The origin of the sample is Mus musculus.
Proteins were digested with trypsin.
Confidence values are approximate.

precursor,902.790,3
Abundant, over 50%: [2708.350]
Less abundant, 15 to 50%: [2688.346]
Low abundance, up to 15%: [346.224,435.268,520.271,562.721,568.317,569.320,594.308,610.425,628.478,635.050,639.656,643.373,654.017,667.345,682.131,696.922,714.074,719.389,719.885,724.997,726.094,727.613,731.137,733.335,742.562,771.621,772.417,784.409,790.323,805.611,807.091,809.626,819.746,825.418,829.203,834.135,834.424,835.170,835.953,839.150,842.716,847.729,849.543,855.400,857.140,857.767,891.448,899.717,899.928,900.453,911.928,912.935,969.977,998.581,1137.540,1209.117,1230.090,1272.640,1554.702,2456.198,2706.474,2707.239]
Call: HILAAHEIIHSNTETMLEEQVYK 90%
Mods: none; Elemental formula: C119H188N32O38S; Theoretical neutral mass: 2705.3483 Da; Backbone bonds with an ion: 8 of 22; Protein's organism: Mus musculus
Interpreted peaks:
* 346.224 = b_3-H2O
* 435.268 = b_4
* 520.271 = y_4-NH3
* 568.317 = b_10++
* 643.373 = b_6
* 719.389 = b_13++
* 719.885 = b_13++ 13C
* 772.417 = b_7
* 825.418 = b_15-H2O++
* 834.424 = b_15++
* 891.448 = y_7-NH3
* 998.581 = b_9
* 1554.702 = y_13-NH3
* 2456.198 = y_21